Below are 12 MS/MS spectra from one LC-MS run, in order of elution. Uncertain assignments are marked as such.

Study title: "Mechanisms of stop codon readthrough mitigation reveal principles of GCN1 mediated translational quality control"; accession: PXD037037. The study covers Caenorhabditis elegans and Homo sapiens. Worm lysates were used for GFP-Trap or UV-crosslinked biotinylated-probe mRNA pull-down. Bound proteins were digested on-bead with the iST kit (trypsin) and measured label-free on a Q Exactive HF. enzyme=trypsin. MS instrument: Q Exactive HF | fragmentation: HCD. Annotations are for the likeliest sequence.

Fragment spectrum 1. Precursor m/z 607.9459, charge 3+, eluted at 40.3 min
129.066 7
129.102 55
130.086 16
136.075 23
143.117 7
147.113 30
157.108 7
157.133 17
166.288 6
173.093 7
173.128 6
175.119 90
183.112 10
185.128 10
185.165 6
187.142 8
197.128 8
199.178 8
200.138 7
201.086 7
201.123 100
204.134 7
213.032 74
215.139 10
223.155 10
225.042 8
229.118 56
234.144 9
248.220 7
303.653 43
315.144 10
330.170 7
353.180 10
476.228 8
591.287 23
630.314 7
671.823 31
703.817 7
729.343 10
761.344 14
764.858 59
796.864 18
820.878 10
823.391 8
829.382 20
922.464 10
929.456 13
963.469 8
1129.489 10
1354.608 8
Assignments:
* 157.108 = y1-H2O
* 175.119 = y1
* 201.123 = a2
* 229.118 = b2
* 476.228 = y3
* 630.314 = y9(2+)
* 729.343 = y11-CH4SO(2+)
* 761.344 = y11(2+)
* 796.864 = y12(2+)
* 1129.489 = y8-NH3
Putative peptide: VEADM[+15.9949]IQQREEWDR via the M+1 peak - 0.90
Modifications: oxidation on M5 | Cleavages seen: 5 of 13 | Measured neutral mass: 1820.816 Da (M+1 peak) | Order not fixed by the main ion series: V1-E2, D4-M5, I6-E11, W12-D13

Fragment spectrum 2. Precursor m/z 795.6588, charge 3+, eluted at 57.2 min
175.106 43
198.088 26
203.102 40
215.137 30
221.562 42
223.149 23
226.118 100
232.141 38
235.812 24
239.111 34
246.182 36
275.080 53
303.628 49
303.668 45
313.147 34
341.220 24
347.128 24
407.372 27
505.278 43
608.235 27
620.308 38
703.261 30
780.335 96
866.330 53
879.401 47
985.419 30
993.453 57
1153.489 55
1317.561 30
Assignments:
* 175.106 = a2
* 203.102 = b2
* 246.182 = y2
* 313.147 = internal PQS
* 505.278 = y4
* 620.308 = y5
* 780.335 = y6
* 879.401 = y7
* 993.453 = y8
* 1153.489 = y9
Putative peptide: TTPQSEM[+15.9949]GGYYC[+57.0215]NVC[+57.0215]DC[+57.0215]VVK via the M+1 peak - 0.90
Modifications: oxidation on M7, carbamidomethylation on C12, carbamidomethylation on C15 and carbamidomethylation on C17 | Cleavages seen: 8 of 19 | Measured neutral mass: 2383.955 Da (M+1 peak) | Order not fixed by the main ion series: P3-Y11, C17-V18, V19-K20

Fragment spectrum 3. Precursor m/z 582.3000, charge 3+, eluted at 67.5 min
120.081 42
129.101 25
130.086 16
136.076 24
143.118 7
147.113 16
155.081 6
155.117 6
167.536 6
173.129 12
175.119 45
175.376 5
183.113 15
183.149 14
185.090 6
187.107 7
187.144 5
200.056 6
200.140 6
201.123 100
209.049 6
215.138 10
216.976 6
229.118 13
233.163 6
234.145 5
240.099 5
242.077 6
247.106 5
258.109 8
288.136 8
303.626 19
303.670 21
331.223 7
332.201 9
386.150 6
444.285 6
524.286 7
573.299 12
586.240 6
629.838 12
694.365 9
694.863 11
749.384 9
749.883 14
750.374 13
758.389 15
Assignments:
* 175.119 = y1
* 201.123 = a2
* 229.118 = b2
* 331.223 = y2
* 573.299 = y9(2+)
* 629.838 = y10(2+)
* 694.365 = y11(2+)
* 694.863 = y11(2+) 13C
* 749.384 = y12-H2O(2+)
* 749.883 = y12-NH3(2+)
* 758.389 = y12(2+)
Putative peptide: DLQELSIQVEEERR via the M+1 peak - 0.90
Modifications: none | Cleavages seen: 6 of 13 | Measured neutral mass: 1743.878 Da (M+1 peak) | Order not fixed by the main ion series: D1-L2, S6-E12

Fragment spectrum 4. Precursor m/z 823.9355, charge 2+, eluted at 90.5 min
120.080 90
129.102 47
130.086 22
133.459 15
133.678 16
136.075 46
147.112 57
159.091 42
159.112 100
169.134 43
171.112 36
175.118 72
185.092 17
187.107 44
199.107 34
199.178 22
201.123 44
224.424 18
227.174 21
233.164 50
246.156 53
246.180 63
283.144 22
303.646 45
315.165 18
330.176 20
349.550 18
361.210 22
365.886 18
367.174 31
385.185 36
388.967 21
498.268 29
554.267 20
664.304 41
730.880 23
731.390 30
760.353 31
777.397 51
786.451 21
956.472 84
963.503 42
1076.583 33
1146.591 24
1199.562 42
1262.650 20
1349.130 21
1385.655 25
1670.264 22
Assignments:
* 129.102 = y1-H2O
* 130.086 = y1-NH3
* 147.112 = y1
* 159.091 = imm(W)
* 159.112 = a2
* 187.107 = b2
* 246.180 = y2
* 361.210 = y3
* 367.174 = internal PTW-H2O
* 385.185 = internal PTW
* 498.268 = internal PTWL
* 664.304 = y6
* 730.880 = y12(2+)
* 777.397 = y7
* 963.503 = y8
* 1076.583 = y9
* 1262.650 = y10
Putative peptide: SVPTWLK[+58.0055]LTSDDVK - 0.75
Measured neutral mass: 1645.856 Da

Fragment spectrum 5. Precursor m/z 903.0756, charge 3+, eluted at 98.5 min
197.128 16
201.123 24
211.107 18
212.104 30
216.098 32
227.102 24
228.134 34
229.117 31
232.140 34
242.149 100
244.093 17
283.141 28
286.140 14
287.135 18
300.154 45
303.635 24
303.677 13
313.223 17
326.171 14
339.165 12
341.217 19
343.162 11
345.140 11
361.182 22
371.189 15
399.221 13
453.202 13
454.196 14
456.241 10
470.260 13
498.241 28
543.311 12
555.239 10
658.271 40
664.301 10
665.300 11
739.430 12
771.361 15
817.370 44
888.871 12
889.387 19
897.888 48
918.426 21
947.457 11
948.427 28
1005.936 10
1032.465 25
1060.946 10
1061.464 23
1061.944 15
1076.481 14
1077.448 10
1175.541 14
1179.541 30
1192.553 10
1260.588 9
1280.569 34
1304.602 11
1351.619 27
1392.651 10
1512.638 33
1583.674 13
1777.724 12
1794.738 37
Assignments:
* 201.123 = internal VE-CO
* 211.107 = internal VE-H2O
* 216.098 = internal QD-CO
* 228.134 = internal VQ
* 229.117 = internal VE
* 232.140 = y2
* 242.149 = b3
* 244.093 = internal QD
* 300.154 = internal AVE
* 313.223 = a4
* 341.217 = b4
* 343.162 = internal VQD
* 345.140 = internal QDT
* 361.182 = y3
* 399.221 = internal AVEV
* 470.260 = b5
* 498.241 = y4
* 658.271 = y5
* 771.361 = y6
* 897.888 = y15(2+)
* 918.426 = y7
* 1032.465 = y8
* 1060.946 = y18-H2O(2+)
* 1179.541 = y9
* 1280.569 = y10
* 1351.619 = y11
* 1777.724 = y15-NH3
Putative peptide: GIAVEVQDTPN[+0.9840]AC[+57.0215]ATFNFLC[+57.0215]HEGR - 0.85
Modifications: deamidation on N11, carbamidomethylation on C13 and carbamidomethylation on C20 | Precursor error: -4.3 ppm | Cleavages seen: 14 of 23 | Measured neutral mass: 2706.205 Da | Order not fixed by the main ion series: G1-A3, V6-T9, P10-C13, G23-R24

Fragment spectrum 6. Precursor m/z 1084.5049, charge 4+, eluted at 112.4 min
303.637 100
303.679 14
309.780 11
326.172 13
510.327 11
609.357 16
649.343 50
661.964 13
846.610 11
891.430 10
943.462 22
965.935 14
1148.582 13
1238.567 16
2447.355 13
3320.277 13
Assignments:
* 326.172 = b3
* 609.357 = b6
* 649.343 = y6
* 943.462 = y17(2+)
Putative peptide: LPDVLAPQYPWQSNDMSMNM[+15.9949]LPPNHSSDFLLEPPGHNK via the M+2 peak - 0.15; alternatively LPDVLAPQYPWQSNDMSM[+15.9949]NMLPPNHSSDFLLEPPGHNK via the M+2 peak - 0.10; alternatively LPDVLAPQYPWQSNDM[+15.9949]SMNMLPPNHSSDFLLEPPGHNK via the M+2 peak - 0.10; alternatively LPDVLAPQYPWQSN[+0.9840]DM[+15.9949]SMNMLPPNHSSDFLLEPPGHNK via the M+1 peak - 0.10
Measured neutral mass: 4333.990 Da (M+2 peak)

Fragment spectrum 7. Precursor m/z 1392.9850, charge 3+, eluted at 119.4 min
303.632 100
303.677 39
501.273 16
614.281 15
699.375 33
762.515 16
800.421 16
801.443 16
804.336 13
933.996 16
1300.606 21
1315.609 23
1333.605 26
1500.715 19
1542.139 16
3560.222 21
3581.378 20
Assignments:
* 501.273 = y4
* 699.375 = y6
* 800.421 = y7
* 1300.606 = y11
* 1315.609 = b13-H2O
* 1333.605 = b13
* 1500.715 = y13
Putative peptide: GLGC[+57.0215]QTLGPHNPTPPPSLDM[+15.9949]FAEELAEEELETPTPTQR via the M+1 peak - 0.55
Measured neutral mass: 4175.933 Da (M+1 peak)

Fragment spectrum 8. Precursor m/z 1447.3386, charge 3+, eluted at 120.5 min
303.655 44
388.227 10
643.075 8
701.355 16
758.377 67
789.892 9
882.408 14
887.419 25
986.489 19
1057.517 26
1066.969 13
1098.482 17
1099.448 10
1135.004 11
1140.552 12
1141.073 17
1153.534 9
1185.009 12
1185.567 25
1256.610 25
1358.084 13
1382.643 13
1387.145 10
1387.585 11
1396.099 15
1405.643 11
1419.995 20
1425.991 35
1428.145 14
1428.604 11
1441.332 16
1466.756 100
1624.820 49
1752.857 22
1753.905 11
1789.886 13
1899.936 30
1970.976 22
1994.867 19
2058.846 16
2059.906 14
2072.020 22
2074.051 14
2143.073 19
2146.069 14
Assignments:
* 388.227 = y3
* 701.355 = y6
* 758.377 = y7
* 887.419 = y8
* 986.489 = y9
* 1057.517 = y10
* 1140.552 = y22(2+)
* 1185.009 = b20(2+)
* 1185.567 = y11
* 1256.610 = y12
* 1358.084 = b23(2+)
* 1428.145 = b25-H2O(2+)
* 1428.604 = b25-NH3(2+)
* 1441.332 = precursor-NH3(3+)
* 1466.756 = y14
* 1624.820 = y16
* 1752.857 = y17
* 1899.936 = y18
* 1970.976 = y19
* 2059.906 = b17
* 2072.020 = y20
* 2143.073 = y21
Putative peptide: EM[+15.9949]QEN[+0.9840]DASMRDVVFNYLHATAFQGTPLAQAVEGPSENVR via the M+1 peak - 0.30; alternatively EM[+15.9949]QENDASMRDVVFN[+0.9840]YLHATAFQGTPLAQAVEGPSENVR via the M+1 peak - 0.25; alternatively EMQENDASM[+15.9949]RDVVFNYLHATAFQGTPLAQAVEGPSENVR via the M+2 peak - 0.15; alternatively EM[+15.9949]QENDASMRDVVFNYLHATAFQGTPLAQAVEGPSENVR via the M+2 peak - 0.15
Measured neutral mass: 4338.994 Da (M+1 peak)

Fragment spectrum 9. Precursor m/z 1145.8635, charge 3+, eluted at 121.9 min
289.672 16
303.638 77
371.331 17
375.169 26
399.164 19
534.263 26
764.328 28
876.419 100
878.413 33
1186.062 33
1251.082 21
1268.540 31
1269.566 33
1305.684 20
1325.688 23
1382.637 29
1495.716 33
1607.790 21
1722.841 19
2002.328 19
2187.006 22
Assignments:
* 375.169 = b3
* 399.164 = internal PDW
* 534.263 = y4
* 764.328 = internal PDWLHD
* 876.419 = y8
* 1186.062 = y21(2+)
* 1268.540 = y12
* 1607.790 = y15
* 1722.841 = y16
Putative peptide: NLM[+15.9949]NTDC[+57.0215]VVPDWLHDIILGYGDPSSAHYSK via the M+2 peak - 0.55
Measured neutral mass: 3434.569 Da (M+2 peak)

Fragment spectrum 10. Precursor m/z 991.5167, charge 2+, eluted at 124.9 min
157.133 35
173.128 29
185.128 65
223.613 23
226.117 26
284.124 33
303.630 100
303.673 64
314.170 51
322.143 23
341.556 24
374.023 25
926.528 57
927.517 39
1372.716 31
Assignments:
* 157.133 = a2
* 185.128 = b2
* 284.124 = internal PDA
* 314.170 = b3
* 926.528 = y8-CH4SO
* 1372.716 = y12
Putative peptide: IAEFFPDAVLIM[+15.9949]LDNQK via the M+2 peak - 0.60
Measured neutral mass: 1981.019 Da (M+2 peak)

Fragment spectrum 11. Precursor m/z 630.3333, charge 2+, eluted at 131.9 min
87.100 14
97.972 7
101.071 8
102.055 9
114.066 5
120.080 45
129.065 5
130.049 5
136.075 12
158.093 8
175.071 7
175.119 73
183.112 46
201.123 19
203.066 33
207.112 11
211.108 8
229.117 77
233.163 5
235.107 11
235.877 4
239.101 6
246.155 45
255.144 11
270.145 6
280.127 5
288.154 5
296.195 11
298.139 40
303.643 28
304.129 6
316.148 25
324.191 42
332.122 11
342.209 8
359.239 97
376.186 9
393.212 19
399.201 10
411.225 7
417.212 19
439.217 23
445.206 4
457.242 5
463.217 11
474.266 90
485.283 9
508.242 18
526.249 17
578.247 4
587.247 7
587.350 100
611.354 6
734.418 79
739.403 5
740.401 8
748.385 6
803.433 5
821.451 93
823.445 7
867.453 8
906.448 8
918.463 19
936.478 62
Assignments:
* 102.055 = a1
* 120.080 = imm(F)
* 158.093 = y1-NH3
* 175.119 = y1
* 201.123 = a2
* 207.112 = internal SF-CO
* 211.108 = b2-H2O
* 229.117 = b2
* 235.107 = internal SF
* 246.155 = y2
* 280.127 = internal LD[-18.0106]S-H2O
* 298.139 = internal LD[-18.0106]S
* 324.191 = b3-H2O
* 332.122 = internal D[-18.0106]SF
* 359.239 = y3
* 376.186 = internal FLD
* 411.225 = y7(2+)
* 439.217 = b4
* 445.206 = internal LD[-18.0106]SF
* 457.242 = y4-NH3
* 463.217 = internal SFLD
* 474.266 = y4
* 508.242 = b5-H2O
* 526.249 = b5
* 587.350 = y5
* 734.418 = y6
* 803.433 = y7-H2O
* 821.451 = y7
* 918.463 = y8
Putative peptide: EVLD[-18.0106]SFLDLAR - 0.75
Measured neutral mass: 1258.652 Da

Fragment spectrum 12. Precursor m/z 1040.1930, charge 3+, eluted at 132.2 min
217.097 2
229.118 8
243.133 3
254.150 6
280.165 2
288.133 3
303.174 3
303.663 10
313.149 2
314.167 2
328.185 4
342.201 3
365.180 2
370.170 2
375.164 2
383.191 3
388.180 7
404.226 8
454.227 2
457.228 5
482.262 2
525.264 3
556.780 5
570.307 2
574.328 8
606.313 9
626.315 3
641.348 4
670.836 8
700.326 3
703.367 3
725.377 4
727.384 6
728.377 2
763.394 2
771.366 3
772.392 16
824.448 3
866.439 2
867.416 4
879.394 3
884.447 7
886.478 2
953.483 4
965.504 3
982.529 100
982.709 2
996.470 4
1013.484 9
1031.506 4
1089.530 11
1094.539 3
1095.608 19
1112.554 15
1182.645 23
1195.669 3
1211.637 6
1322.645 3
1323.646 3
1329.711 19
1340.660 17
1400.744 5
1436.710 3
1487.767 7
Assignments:
* 303.174 = y2
* 313.149 = internal PSQ
* 328.185 = internal EVV
* 342.201 = internal IEV
* 370.170 = b4-H2O
* 388.180 = b4
* 404.226 = y3
* 457.228 = internal EVVE
* 574.328 = y5
* 626.315 = internal PSQAIE
* 700.326 = b7
* 703.367 = y6
* 771.366 = b8
* 866.439 = b9-H2O
* 867.416 = b9-NH3
* 884.447 = b9
* 996.470 = b10-NH3
* 1013.484 = b10
* 1089.530 = y9
* 1094.539 = b11-H2O
* 1112.554 = b11
* 1211.637 = b12
* 1322.645 = b13-H2O
* 1323.646 = b13-NH3
* 1340.660 = b13
* 1436.710 = y12
Putative peptide: VSNSPSQAIEVVELASAFSLP[+15.9949]IC[+57.0215]EGLTQR - 0.70
Measured neutral mass: 3117.557 Da